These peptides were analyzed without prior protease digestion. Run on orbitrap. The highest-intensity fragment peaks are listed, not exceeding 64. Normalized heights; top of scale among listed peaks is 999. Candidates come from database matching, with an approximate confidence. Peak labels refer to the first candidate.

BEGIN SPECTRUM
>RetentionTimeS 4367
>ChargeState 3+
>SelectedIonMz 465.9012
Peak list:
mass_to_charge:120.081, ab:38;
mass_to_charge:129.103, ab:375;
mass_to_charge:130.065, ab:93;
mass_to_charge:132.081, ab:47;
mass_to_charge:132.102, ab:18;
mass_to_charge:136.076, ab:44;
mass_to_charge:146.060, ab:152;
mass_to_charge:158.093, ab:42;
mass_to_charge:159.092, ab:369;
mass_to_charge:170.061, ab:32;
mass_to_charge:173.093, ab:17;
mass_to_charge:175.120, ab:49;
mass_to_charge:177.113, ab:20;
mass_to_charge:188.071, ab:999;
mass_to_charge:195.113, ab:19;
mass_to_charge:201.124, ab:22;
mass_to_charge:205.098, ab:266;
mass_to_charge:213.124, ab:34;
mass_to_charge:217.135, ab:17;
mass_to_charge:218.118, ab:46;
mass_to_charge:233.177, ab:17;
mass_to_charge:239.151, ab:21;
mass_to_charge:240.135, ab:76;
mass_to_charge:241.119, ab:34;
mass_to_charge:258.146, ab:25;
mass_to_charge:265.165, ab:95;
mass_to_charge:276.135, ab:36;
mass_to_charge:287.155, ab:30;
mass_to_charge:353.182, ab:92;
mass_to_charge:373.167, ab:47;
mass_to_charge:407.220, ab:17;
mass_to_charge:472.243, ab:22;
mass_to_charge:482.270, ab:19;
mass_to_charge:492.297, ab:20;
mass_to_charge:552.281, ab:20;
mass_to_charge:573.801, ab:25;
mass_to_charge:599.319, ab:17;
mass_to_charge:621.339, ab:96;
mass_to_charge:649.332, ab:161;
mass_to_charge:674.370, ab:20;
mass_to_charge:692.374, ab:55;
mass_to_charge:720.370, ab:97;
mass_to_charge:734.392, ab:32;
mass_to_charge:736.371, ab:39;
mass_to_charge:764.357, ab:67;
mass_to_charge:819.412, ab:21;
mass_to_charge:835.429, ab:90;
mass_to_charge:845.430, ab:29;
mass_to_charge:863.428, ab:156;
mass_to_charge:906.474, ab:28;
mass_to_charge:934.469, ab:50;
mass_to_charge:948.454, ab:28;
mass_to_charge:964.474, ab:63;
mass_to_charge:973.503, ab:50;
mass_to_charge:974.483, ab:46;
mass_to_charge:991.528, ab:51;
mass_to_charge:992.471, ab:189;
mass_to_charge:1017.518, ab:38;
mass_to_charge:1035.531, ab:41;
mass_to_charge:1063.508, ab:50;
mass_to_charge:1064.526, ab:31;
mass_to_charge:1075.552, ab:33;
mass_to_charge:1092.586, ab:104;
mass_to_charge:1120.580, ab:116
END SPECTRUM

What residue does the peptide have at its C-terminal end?
Tryptophan (W)

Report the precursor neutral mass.
A neutral mass of 1394.682 Da follows from (m/z − 1.00728) × 3.

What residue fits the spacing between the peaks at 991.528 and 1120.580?
Delta = 129.052; match: glutamate (E) (residue mass 129.043).

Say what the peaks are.
205.098 is y1; 276.135 is y2; 258.146 is b2; 472.243 is b4; 991.528 is b8; 1120.580 is b9; 240.135 is b2-18; 241.119 is b2-17; 973.503 is b8-18; 552.281 is b9-17^2+; 136.076 is immonium Y; 159.092 is immonium W

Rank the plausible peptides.
KEVDVRYTEAW (99%)

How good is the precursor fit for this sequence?
The calculated m/z comes out at 465.9016, for an error of -0.9 ppm.